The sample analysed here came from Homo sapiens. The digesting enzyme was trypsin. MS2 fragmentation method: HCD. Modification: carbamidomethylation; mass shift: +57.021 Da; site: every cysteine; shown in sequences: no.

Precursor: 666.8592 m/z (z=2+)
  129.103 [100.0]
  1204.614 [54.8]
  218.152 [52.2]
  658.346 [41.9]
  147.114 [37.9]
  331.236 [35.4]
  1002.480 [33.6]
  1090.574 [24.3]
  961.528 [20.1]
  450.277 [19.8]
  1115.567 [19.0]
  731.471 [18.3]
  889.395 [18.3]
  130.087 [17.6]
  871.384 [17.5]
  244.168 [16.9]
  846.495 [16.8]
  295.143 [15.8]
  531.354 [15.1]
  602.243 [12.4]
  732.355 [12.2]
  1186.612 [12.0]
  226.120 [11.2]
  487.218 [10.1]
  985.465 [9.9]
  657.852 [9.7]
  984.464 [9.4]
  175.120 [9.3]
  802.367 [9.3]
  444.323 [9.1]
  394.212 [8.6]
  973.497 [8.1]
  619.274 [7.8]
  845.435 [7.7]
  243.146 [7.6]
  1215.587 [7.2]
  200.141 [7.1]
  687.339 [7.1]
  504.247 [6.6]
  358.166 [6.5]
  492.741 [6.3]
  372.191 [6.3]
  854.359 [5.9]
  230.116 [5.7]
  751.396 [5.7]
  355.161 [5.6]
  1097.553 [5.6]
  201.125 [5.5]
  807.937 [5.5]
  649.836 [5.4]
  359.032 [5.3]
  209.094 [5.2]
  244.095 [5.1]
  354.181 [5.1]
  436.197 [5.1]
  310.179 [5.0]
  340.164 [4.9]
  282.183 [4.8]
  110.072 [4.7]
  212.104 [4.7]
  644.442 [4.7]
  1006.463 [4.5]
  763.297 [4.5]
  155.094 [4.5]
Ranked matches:
- KNEDN(deam)SLSILAK - 99%
Modifications: deamidation on N5
Chemical formula: C56H97N15O22
Calculated mass: 1331.6933 Da
Error: +7.9 ppm
Intensity explained: 76%
Cleavages seen: 11 of 11
Protein: Cadherin-8 (CDH8, P55286)
Protein positions: 549-560
Organism: Homo sapiens
Order not fixed by the main ion series: none
What each peak is: y(1) = 147.114, y(2) = 218.152, y(3) = 331.236, y(4) = 444.323, y(5) = 531.354, y(6) = 644.442, y(7) = 731.471, y(8) = 846.495, y(9) = 961.528, y(10) = 1090.574, y(11) = 1204.614, b(2) = 243.146, b(3) = 372.191, b(4) = 487.218, b(5) = 602.243, b(7) = 802.367, b(8) = 889.395, b(9) = 1002.480, b(10) = 1115.567, b(11) = 1186.612, y(1)-H2O = 129.103, y(1)-NH3 = 130.087, y(2)-H2O = 200.141, y(2)-NH3 = 201.125, b(2)-NH3 = 226.120, b(3)-H2O = 354.181, b(3)-NH3 = 355.161, b(8)-H2O = 871.384, b(8)-H2O^2+ = 436.197, b(9)-H2O = 984.464, b(9)-H2O^2+ = 492.741, b(10)-H2O = 1097.553, p-H2O^2+ = 657.852, p-NH3^2+ = 658.346, int. NE = 244.095, b(9)-H2O iso1 = 985.465